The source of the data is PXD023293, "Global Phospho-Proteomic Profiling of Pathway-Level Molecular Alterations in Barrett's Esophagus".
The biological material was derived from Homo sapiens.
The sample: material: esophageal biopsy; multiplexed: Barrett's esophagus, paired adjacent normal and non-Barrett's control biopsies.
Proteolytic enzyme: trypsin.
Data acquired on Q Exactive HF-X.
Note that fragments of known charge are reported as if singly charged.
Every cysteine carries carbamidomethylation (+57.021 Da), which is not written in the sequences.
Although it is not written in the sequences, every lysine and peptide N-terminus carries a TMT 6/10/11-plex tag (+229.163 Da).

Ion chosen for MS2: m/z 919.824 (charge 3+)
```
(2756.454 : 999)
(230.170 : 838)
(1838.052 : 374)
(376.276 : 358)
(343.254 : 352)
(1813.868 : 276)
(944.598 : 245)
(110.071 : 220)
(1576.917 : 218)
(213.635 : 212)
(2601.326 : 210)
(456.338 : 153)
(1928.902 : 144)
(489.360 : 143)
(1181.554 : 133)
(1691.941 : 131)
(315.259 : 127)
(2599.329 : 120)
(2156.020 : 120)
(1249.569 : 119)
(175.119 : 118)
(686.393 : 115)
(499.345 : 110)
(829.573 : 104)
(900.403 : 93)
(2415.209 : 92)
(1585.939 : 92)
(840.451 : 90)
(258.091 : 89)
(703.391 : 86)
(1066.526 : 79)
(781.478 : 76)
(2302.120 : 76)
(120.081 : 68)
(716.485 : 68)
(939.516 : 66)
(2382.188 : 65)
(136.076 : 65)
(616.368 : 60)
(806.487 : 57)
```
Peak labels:
ion	m/z
Imm-F	120.08
cleaved tag	230.17
a1	315.26
b1	343.25
y1	376.28
b2	456.34
y2	489.36
b3	616.37
y4	716.49
y5	829.57
y6	944.60
b7	1066.53
b8	1181.55
y9	1576.92
y10	1691.94
b11	1813.87
b12	1928.90
b14	2156.02
y15	2302.12
b16	2382.19
y16	2415.21
Interpretation: LICGFMDDCKN(deam)DINILK 99%
Modified residues: deamidation on N11
Elemental formula: C112[13C]12H204N25[15N]3O35S3
Calculated monoisotopic mass: 2756.4520 Da
Bonds covered: 11 of 16
Protein match: Golgi apparatus protein 1 (GLG1, Q92896)
Residues: 233-249
Stretches of unproven order: G4-D7, C9-N11